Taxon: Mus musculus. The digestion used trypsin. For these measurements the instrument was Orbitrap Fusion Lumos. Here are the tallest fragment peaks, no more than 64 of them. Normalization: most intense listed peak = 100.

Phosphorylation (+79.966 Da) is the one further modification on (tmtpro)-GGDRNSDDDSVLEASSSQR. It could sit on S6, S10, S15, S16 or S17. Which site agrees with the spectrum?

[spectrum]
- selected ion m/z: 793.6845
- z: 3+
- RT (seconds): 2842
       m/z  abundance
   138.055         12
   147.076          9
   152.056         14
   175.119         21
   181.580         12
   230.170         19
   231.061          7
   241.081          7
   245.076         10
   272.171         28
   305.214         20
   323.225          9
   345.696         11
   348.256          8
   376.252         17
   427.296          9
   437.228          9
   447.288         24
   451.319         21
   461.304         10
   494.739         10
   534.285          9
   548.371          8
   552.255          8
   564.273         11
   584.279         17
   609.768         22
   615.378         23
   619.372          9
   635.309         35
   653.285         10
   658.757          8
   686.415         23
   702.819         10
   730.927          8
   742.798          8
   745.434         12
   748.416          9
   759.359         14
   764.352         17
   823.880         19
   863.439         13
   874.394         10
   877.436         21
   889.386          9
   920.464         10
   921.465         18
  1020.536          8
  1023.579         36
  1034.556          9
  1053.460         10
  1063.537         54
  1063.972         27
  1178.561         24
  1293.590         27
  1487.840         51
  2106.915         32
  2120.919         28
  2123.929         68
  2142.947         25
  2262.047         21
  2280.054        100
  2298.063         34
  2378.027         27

Fits S6, not S10: y_10 at 1063.537, y_11 at 1178.561 and y_12 at 1293.590. Ion(s) y_6 at 635.309, y_10 at 1063.537 and y_12 at 1293.590: match for S6, no match for S15. ion(s): y_6 at 635.309, y_10 at 1063.537 and y_12 at 1293.590 | fits: S6 | does not fit: S16. Answer: S6 ((tmtpro)-GGDRNS(ph)DDDSVLEASSSQR).

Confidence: very high, 99%
What each peak is:
175.12: y_1
305.21: tag ion
345.70: b_4++
437.23: b_6-H3PO4++
494.74: b_7-H3PO4++
534.29: b_3
552.26: b_8-H3PO4++
564.27: y_5
609.77: b_9-H3PO4++
635.31: y_6
653.29: b_10-H3PO4++
658.76: b_9++
702.82: b_11-H3PO4++
742.80: b_11-H2O++
759.36: b_12-H3PO4++
764.35: y_7
823.88: b_13-H3PO4++
874.39: y_16-H3PO4++
877.44: y_8
1063.54: y_10
1178.56: y_11
1293.59: y_12